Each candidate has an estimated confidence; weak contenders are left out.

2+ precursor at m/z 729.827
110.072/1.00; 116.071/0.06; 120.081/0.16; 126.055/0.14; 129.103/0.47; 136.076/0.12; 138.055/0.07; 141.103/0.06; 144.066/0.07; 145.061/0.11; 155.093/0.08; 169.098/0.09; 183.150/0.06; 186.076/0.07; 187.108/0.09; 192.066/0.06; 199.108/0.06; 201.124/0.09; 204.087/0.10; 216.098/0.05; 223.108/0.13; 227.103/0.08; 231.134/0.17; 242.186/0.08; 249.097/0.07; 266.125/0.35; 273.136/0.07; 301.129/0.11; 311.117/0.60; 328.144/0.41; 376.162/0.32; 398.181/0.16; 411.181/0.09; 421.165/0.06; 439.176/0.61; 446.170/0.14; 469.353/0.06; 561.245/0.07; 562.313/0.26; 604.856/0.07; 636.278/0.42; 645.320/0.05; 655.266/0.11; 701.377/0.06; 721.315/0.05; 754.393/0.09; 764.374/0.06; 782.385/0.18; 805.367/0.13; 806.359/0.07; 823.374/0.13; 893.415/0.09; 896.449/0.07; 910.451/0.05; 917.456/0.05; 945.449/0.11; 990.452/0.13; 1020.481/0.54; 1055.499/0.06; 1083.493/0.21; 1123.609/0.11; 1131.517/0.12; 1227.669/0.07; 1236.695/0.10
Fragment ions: imm. H at 110.072; imm. Y at 136.076; int SL at 201.124; int HQ at 266.125; int YH-CO at 273.136; int YH at 301.129; b2 at 311.117; y3 at 376.162; int PYH at 398.181; a3 at 411.181; b3-H2O at 421.165; b3 at 439.176; int PYHY at 561.245; y5 at 636.278; int PSSLPY at 645.320; p-NH3++ at 721.315; b7-H2O at 805.367; b7 at 823.374; y9 at 1020.481; a9 at 1055.499; b9 at 1083.493; y10-NH3 at 1131.517
Proposed sequence: [+42.0106]-MHQPSSLPYHYG - fairly high, 90%
Modified residues: acetylation on the N-terminus
Molecular formula: C66H91N17O19S
Calculated mass: 1457.6398 Da
Backbone bonds with an ion: 4 of 11
Neutral mass: 1457.639 Da

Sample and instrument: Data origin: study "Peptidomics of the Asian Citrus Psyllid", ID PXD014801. Source organism: Diaphorina citri. Peptides extracted with phenol, chloroform/methanol or TCA/acetone methods, separated by centrifugal ultrafiltration, desalted, and analysed by high-resolution LC-MS/MS on an Orbitrap Fusion Lumos. A protease was not used on the sample before the peptides were measured. Analysis was carried out on Orbitrap Fusion Lumos.